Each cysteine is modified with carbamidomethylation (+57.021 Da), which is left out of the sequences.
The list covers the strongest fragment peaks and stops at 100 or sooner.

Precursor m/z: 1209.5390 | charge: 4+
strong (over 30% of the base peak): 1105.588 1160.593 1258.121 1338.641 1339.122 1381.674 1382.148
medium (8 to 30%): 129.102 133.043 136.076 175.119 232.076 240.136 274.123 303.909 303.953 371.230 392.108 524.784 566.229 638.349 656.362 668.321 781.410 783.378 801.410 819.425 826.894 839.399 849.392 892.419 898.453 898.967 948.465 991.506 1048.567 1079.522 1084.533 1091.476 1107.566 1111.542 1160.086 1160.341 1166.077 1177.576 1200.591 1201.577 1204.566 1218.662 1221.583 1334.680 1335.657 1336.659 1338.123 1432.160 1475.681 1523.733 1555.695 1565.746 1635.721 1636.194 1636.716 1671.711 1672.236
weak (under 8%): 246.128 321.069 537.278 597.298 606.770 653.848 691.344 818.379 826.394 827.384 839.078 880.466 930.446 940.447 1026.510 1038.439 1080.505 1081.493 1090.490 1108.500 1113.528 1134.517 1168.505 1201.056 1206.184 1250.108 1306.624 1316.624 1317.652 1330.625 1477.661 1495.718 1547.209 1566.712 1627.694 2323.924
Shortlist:
1. EKLDGLYECILCACCSTSCPSYWWNGDKYLGPAVLMQAYR, probable
Precursor mass error: -3.9 ppm | Intensity explained: 55% | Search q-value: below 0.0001 | Protein: Succinate dehydrogenase [ubiquinone] iron-sulfur subunit, mitochondrial (Sdhb, Q9CQA3) | Position in protein: 180-219 | Species: Mus musculus | Residues whose order the peaks leave open: E1-L3, D4-L6, C12-A13, P20-S21, N25-Y29, P32-A33, Q37-Y39
Assignments:
  175.119 y1
  537.278 y4
  668.321 y5
  781.410 y6
  880.466 y7
  1048.567 y9
  524.784 y9^2
  1105.588 y10
  1218.662 y11
  898.453 y16^2
  991.506 y17^2
  1084.533 y18^2
  1166.077 y19^2
  1258.121 y21^2
  839.078 y21^3
  1338.123 y22^2
  892.419 y22^3
  1381.674 y23^2
  1432.160 y24^2
  1475.681 y25^2
  1555.695 y26^2
  1635.721 y27^2
  371.230 b3
  656.362 b6
  819.425 b7
  948.465 b8
  1108.500 b9
  1221.583 b10
  1334.680 b11
  1565.746 b13
  783.378 b13^2
  1200.591 y20-H2O^2
  1201.056 y20-NH3^2
  1547.209 y26-NH3^2
  240.136 b2-H2O
  638.349 b6-H2O
  801.410 b7-H2O
  930.446 b8-H2O
  1090.490 b9-H2O
  1091.476 b9-NH3
  1204.566 b10-NH3
  1317.652 b11-NH3
  1477.661 b12-NH3
  1080.505 a9
  232.076 int(CA)
  246.128 int(CI-CO)
  274.123 int(CI)
  321.069 int(CC)
  392.108 int(CAC)
  566.229 int(LYEC)
  133.043 immonium C(cam)
  136.076 immonium Y

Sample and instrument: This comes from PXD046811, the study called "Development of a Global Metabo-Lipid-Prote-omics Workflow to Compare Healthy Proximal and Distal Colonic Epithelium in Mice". Sample organism: Mus musculus. Recorded for this sample: genotype: wild type; health: healthy. The protein sample was treated with trypsin for digestion. Spectra were acquired by HCD fragmentation; the instrument was Q Exactive HF-X.